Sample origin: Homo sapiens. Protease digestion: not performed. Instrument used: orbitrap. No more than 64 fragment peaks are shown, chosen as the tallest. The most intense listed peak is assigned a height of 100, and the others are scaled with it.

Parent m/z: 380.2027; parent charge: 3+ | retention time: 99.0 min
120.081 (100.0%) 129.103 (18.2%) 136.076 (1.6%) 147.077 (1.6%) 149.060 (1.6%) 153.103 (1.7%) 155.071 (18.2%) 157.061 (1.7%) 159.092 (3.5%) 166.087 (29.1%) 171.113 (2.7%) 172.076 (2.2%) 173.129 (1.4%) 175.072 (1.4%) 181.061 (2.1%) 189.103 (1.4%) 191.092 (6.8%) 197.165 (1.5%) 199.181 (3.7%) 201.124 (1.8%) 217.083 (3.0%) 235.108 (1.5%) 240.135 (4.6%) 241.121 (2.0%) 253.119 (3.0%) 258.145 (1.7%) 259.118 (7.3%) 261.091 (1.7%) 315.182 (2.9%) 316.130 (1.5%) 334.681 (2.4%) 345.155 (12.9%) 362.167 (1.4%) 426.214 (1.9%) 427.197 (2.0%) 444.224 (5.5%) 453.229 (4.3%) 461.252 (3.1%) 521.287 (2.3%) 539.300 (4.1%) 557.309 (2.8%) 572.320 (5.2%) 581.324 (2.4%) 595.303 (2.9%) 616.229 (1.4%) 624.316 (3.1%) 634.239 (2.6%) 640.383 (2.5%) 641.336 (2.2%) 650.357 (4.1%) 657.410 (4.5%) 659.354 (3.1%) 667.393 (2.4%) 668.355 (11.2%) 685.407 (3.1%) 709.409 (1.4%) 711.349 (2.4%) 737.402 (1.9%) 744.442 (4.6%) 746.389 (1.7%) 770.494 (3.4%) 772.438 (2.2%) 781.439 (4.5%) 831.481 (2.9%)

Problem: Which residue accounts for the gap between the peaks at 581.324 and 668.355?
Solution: The gap amounts to 87.031; the matching residue is serine (S) at residue mass 87.032.

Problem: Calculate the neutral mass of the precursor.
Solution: The neutral mass is 1137.586 Da, from (m/z − 1.00728) × 3.

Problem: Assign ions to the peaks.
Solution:
ion	m/z
y1	166.087
y3	453.229
y4	581.324
y5	668.355
y5(2+)	334.681
y6	781.439
a2	217.083
int(LS-28)	173.129
int(LS)	201.124
immonium F	120.081

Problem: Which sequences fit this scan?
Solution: DELLSKMRF
Confidence in the match: very high, 99%
Close rivals: nothing close

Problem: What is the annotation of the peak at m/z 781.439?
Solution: m/z 781.439: y6, the last 6 residues (LSKMRF), charge 1+.

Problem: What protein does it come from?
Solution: Synapse-associated protein 1 (SYAP1, Q96A49), residues 178 to 186.

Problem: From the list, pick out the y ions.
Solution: y1, y3, y4, y5 and y6.